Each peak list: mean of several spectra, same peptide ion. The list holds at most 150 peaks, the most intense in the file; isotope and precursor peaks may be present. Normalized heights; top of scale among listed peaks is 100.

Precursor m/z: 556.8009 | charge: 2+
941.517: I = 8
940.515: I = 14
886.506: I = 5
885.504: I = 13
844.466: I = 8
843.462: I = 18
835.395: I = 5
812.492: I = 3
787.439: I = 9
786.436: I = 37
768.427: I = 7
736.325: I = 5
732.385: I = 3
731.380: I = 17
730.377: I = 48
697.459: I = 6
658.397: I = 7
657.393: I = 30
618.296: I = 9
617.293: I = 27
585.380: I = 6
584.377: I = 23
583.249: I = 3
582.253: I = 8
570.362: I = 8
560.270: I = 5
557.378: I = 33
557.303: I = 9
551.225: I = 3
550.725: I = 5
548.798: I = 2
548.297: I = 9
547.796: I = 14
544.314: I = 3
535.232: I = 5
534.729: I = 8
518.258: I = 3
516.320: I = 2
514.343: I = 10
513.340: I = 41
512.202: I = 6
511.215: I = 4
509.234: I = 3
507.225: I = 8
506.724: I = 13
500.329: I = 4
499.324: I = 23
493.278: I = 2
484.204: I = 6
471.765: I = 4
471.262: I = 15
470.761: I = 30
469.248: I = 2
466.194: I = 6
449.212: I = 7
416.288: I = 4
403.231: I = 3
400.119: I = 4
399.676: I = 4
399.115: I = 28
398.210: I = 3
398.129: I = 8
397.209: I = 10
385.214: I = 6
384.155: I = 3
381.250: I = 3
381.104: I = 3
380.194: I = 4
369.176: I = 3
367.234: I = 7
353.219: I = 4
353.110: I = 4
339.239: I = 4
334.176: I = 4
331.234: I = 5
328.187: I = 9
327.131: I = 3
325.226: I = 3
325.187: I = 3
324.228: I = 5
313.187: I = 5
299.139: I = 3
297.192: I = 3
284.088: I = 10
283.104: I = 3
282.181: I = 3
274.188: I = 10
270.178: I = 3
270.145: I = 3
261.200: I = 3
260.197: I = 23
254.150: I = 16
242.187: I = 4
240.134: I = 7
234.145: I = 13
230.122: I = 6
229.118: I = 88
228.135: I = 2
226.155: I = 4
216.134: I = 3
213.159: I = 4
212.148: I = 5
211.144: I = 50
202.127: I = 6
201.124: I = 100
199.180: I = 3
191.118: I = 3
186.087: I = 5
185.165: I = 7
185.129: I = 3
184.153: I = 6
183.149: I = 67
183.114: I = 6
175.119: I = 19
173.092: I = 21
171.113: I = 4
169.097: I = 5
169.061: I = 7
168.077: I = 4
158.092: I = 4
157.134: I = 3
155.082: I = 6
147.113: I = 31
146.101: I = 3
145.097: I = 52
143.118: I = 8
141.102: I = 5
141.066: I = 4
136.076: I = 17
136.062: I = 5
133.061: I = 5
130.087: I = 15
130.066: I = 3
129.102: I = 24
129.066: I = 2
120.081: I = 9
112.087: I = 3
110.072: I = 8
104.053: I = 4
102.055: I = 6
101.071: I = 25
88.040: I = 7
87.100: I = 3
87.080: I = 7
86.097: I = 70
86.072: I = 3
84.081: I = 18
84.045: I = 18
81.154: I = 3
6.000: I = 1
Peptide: QGDDLAPGVLK (confidence 0.99)
PTMs: none
Molecular formula: C48H81N13O17
Share of listed intensity explained: 31%
From protein: DNA-directed RNA polymerase subunit beta (rpoB, P0A8V2)
Location: 1038-1048
Protein's organism: Escherichia coli
Peaks accounted for: y1 147.113, y2 260.197, y4 416.288, y5 513.340, y6 584.377, y7 697.459, y8 812.492, b2 186.087, y1-H2O 129.102, y1-NH3 130.087, y2-H2O 242.187, b2-H2O 168.077, b2-NH3 169.061, b3-H2O 283.104, b3-NH3 284.088, b4-H2O 398.129, b4-NH3 399.115, b5-H2O 511.215, b5-NH3 512.202, b6-H2O 582.253, b8-H2O 736.325, b9-H2O 835.395, a1 101.071, a2 158.092, precursor-H2O++ 547.796, PGV internal 254.150, GVL internal 270.178, LAP internal 282.181, APGV internal 325.187, PGVL internal 367.234, DLAP internal 397.209, imm(Q-NH3) 84.045, imm(K-NH3) 84.081, imm(L/I) 86.097, imm(D) 88.040, imm(L/I) isotope 87.100, y2 isotope 261.200, DLAP internal isotope 398.210, b4-NH3 isotope 400.119, y5 isotope 514.343, precursor-H2O++ isotope 548.297, precursor-H2O++ 2nd isotope 548.798, b6-H2O isotope 583.249, y6 isotope 585.380

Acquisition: Sampled organism(s): Escherichia coli. Fragmentation | HCD.